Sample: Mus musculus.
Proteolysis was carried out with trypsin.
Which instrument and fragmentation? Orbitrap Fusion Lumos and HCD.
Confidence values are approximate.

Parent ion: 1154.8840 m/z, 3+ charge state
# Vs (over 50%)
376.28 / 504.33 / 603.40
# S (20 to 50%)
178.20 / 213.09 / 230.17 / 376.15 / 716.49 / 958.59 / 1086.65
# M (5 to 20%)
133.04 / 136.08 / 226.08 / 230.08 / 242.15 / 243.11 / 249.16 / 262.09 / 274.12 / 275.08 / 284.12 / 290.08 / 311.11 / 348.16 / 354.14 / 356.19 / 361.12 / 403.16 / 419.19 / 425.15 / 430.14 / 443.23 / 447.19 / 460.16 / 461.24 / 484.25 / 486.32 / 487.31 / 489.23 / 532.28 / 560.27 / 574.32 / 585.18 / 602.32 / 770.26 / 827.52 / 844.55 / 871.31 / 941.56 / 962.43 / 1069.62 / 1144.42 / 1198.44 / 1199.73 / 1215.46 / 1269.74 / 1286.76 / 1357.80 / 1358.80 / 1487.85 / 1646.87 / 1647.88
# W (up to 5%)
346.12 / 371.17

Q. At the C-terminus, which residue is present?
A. K = lysine.

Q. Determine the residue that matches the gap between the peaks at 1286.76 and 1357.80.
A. gap=71.04; residue=alanine (A); residue mass=71.04

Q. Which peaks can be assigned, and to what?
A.
  133.04 C(cam) immonium
  136.08 Y immonium
  213.09 internal PD
  230.17 tag ion
  242.15 internal LQ
  243.11 internal QN
  262.09 internal M[Oxidation]N
  274.12 internal C[Carbamidomethyl]I
  275.08 internal NC[Carbamidomethyl]
  284.12 internal APD
  290.08 internal C[Carbamidomethyl]E
  311.11 b2
  346.12 internal C[Carbamidomethyl]GQ
  356.19 internal LQN
  361.12 internal C[Carbamidomethyl]EA
  371.17 internal QNQ
  376.15 internal PDY
  376.28 y1
  403.16 internal LC[Carbamidomethyl]E
  425.15 b3
  443.23 internal SLQN
  447.19 internal APDY
  460.16 internal NC[Carbamidomethyl]GQ
  484.25 internal LQNQ
  486.32 y2-H2O
  487.31 y2-NH3
  489.23 internal PDYI
  504.33 y2
  585.18 b4
  602.32 internal PDYIL
  603.40 y3
  716.49 y4
  770.26 b6
  827.52 y5-NH3
  844.55 y5
  871.31 b7
  941.56 y6-NH3
  958.59 y6
  1069.62 y7-NH3
  1086.65 y7
  1144.42 b9
  1198.44 b10-NH3
  1199.73 y8
  1215.46 b10
  1269.74 y9-NH3
  1286.76 y9
  1357.80 y10
  1358.80 y10 iso1
  1646.87 y12
  1647.88 y12 iso1

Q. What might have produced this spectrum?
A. YM[Oxidation]NC[Carbamidomethyl]GQTC[Carbamidomethyl]IAPDYILC[Carbamidomethyl]EASLQNQIVQK[TMT6plex], 99%

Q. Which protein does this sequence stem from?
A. Aldehyde dehydrogenase family 3 member A2 (Aldh3a2, P47740), residues 234 to 260 (other genes whose proteins hold it: 1).